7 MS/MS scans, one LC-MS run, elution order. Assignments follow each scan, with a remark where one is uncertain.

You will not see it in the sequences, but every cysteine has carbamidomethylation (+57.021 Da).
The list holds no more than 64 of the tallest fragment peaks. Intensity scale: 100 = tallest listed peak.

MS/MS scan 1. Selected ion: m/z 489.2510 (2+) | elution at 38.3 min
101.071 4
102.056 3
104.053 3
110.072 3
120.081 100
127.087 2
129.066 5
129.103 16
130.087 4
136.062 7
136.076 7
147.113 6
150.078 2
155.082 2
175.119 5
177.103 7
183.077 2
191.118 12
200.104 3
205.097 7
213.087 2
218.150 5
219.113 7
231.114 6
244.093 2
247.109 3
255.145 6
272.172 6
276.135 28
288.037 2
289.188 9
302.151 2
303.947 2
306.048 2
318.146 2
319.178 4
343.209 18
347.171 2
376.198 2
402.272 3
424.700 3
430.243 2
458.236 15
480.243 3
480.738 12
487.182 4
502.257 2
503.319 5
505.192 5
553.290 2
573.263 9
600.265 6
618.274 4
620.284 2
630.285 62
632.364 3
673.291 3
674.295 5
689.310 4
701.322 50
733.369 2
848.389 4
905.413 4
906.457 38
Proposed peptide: AQ(-nh3)YETIAAK (60%)
Fragment ions: 102.056 (immonium E), 129.103 (y1-H2O), 130.087 (y1-NH3), 136.076 (immonium Y), 147.113 (y1), 155.082 (a2), 183.077 (b2), 218.150 (y2), 289.188 (y3), 318.146 (a3), 402.272 (y4), 480.243 (p-H2O^2), 480.738 (p-NH3^2), 503.319 (y5), 632.364 (y6), 689.310 (b6), 906.457 (y8)

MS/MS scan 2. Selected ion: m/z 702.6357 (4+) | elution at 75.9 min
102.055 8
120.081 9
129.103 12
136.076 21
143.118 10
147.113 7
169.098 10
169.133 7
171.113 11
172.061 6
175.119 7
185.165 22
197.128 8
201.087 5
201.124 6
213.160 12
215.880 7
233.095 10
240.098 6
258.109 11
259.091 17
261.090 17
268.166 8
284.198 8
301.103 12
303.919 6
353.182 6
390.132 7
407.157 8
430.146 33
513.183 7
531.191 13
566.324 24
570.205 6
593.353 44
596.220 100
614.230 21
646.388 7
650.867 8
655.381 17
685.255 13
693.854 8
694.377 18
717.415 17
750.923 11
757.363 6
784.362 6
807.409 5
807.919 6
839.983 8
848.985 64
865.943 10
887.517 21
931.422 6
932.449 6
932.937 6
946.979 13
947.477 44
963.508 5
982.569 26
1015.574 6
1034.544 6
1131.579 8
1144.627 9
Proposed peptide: GLLSSAEGEPAVPVLSN(deam)HRPPQPLKGR (90%)
Backbone bonds with an ion: 9 of 26 | Protein match: Carbonic anhydrase 1 (Ca1, P13634) | Residues whose order the peaks leave open: G1-L2, S4-E9, P10-V12, P13-V14, H18-G26
Fragment ions: 102.055 (immonium E), 143.118 (a2), 171.113 (b2), 175.119 (y1), 240.098 (int AEG-H2O), 258.109 (int AEG), 268.166 (int PAV), 284.198 (b3), 566.324 (y15^3), 593.353 (y10^2), 650.867 (y11^2), 655.381 (y18^3), 694.377 (y12^2), 750.923 (y13^2), 839.983 (y15-H2O^2), 848.985 (y15^2), 982.569 (y18^2)

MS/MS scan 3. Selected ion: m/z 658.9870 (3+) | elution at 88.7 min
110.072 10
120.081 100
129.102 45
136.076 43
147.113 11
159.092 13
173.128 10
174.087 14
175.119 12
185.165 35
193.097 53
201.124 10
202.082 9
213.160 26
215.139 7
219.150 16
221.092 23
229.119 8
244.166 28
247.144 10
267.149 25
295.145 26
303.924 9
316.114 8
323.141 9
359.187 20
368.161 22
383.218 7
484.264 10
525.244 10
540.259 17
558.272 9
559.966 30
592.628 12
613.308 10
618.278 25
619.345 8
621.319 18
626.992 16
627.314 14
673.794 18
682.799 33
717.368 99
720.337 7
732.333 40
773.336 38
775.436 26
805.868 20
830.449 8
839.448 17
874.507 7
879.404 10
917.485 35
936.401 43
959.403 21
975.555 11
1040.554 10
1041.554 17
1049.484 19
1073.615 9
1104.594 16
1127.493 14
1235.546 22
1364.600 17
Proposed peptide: HTAMVSW(diox)GGVSIPNSPFR (35%)
Fragment ions: 110.072 (immonium H), 120.081 (immonium F), 159.092 (immonium W), 175.119 (y1), 359.187 (y6^2), 540.259 (b5), 717.368 (y6), 830.449 (y7), 917.485 (y8), 959.403 (b9), 1127.493 (b11-H2O)

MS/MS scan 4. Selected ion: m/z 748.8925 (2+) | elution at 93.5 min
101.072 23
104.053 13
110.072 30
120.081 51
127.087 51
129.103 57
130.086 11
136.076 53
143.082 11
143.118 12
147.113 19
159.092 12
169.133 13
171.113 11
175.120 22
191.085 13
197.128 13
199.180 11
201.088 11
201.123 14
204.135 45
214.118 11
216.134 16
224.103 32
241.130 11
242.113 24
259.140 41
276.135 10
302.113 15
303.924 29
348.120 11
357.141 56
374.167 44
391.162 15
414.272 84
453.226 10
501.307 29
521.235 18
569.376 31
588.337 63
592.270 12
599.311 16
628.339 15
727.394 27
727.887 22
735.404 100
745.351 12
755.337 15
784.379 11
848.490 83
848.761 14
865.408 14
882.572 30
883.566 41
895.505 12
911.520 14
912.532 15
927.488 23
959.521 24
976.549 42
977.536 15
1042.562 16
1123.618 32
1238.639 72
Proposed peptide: SK(carb)DFQLFSSPLGK (80%); or (carb)-SKDFQLFSSPLGK (10%)
Too few site-determining ions to place the modification firmly.
Protein match: Serotransferrin (Tf, Q921I1)
Fragment ions for the leading candidate: 101.072 (immonium Q), 120.081 (immonium F), 129.103 (y1-H2O), 130.086 (y1-NH3), 143.118 (int LG-CO), 147.113 (y1), 171.113 (int LG), 204.135 (y2), 241.130 (b2-H2O), 242.113 (b2-NH3), 259.140 (b2), 276.135 (int FQ), 357.141 (b3-NH3), 374.167 (b3), 391.162 (int DFQ), 414.272 (y4), 501.307 (y5), 521.235 (b4), 588.337 (y6), 735.404 (y7), 745.351 (b6-NH3), 848.490 (y8), 959.521 (y9-NH3), 976.549 (y9), 1123.618 (y10), 1238.639 (y11)

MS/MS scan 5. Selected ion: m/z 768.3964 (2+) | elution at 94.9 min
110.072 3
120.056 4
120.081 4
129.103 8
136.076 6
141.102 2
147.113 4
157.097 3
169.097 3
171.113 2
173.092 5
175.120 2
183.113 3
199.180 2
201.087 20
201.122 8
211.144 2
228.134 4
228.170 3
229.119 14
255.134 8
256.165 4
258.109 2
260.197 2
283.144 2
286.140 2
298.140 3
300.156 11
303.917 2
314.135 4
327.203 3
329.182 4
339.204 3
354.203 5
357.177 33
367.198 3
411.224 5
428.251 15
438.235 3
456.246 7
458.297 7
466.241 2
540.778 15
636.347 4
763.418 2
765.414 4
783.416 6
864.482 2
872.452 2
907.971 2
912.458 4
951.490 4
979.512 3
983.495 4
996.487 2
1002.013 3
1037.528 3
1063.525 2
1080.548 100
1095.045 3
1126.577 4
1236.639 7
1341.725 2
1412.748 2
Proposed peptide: AEVGVPAEFGIW(kyn)TR (85%)
Backbone bonds with an ion: 10 of 13 | Protein match: Filamin-A (Flna, Q8BTM8) | Residues whose order the peaks leave open: A1-E2, G10-I11, W12-T13
Fragment ions: 120.081 (immonium F), 129.103 (int VG-CO), 141.102 (int PA-CO), 157.097 (int VG), 169.097 (int PA), 171.113 (int GI), 173.092 (a2), 175.120 (y1), 201.087 (b2), 201.122 (int EV-CO), 229.119 (int EV), 256.165 (int VGV), 286.140 (int EVG), 298.140 (int PAE), 300.156 (b3), 329.182 (a4), 357.177 (b4), 428.251 (a5), 438.235 (b5-H2O), 456.246 (b5), 466.241 (y3), 540.778 (y9^2), 636.347 (y5), 783.416 (y6), 912.458 (y7), 983.495 (y8), 1063.525 (y9-NH3), 1080.548 (y9), 1236.639 (y11)

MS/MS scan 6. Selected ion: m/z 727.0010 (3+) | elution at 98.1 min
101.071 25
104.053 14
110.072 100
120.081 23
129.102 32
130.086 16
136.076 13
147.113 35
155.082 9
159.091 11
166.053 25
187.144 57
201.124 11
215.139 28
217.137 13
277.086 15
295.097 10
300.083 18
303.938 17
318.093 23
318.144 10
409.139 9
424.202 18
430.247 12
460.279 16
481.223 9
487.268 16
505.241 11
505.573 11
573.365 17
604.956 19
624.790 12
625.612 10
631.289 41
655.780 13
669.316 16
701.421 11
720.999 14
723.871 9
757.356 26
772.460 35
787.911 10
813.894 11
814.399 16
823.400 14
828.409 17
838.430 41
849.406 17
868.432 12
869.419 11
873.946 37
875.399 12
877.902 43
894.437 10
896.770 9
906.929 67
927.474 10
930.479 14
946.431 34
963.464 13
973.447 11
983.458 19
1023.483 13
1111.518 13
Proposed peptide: (carb)-MIHGFQSSHQDFSFGPWK (60%)
Fragment ions: 101.071 (immonium Q), 104.053 (immonium M), 110.072 (immonium H), 120.081 (immonium F), 129.102 (y1-H2O), 130.086 (y1-NH3), 147.113 (y1), 159.091 (immonium W), 430.247 (y3), 487.268 (y4), 624.790 (y10^2), 631.289 (y16^3), 720.999 (p-H2O^3), 757.356 (b6), 849.406 (y14^2), 868.432 (y7), 877.902 (y15^2), 946.431 (y16^2), 983.458 (y8), 1111.518 (y9)

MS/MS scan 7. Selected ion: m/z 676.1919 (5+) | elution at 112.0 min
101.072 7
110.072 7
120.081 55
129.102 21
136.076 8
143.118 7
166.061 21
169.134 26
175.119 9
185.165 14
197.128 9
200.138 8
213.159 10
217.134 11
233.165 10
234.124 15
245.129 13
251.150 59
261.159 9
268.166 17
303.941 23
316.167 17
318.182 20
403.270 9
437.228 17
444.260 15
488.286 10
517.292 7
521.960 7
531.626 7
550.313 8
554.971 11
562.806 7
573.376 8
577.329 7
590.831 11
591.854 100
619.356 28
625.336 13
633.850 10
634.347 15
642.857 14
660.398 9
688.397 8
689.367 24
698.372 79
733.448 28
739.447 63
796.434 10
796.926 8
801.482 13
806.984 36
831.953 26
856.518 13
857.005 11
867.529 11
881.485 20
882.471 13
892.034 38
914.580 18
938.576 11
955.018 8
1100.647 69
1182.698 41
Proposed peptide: VLGKHVNVEGFSQPVAVFLGIPFAKPPLGSLR at M+3 (90%)
Backbone bonds with an ion: 13 of 31 | Protein match: Carboxylesterase 1F (Ces1f, Q91WU0) | Residues whose order the peaks leave open: V1-L2, G3-G10, P14-V15, L19-I21, P22-F23, A24-K25, P26-L31
Fragment ions: 101.072 (immonium Q), 110.072 (immonium H), 120.081 (immonium F), 169.134 (int PV-CO), 175.119 (y1), 185.165 (a2), 197.128 (int PV), 200.138 (int AK), 213.159 (b2), 217.134 (int PF-CO), 233.165 (int FL-CO), 245.129 (int PF), 261.159 (int FL), 268.166 (int PVA), 316.167 (int PFA), 318.182 (int AVF), 444.260 (int PFAK), 517.292 (b10^2), 554.971 (b16^3), 590.831 (b11^2), 591.854 (y11^2), 625.336 (b12-H2O^2), 634.347 (b12^2), 660.398 (y19^3), 689.367 (b13-H2O^2), 698.372 (b13^2), 733.448 (y14^2), 739.447 (y7), 796.434 (b15^2), 806.984 (y15^2), 831.953 (b16^2), 856.518 (y16^2), 881.485 (b17^2), 892.034 (y17^2), 938.576 (y9), 955.018 (b18^2), 1182.698 (y11)

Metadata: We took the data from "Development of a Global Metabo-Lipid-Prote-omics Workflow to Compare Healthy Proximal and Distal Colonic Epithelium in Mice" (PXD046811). Species sampled: Mus musculus. Sample conditions: genotype: wild type; health: healthy. Digest: trypsin. MS instrument: Q Exactive HF-X | fragmentation: HCD.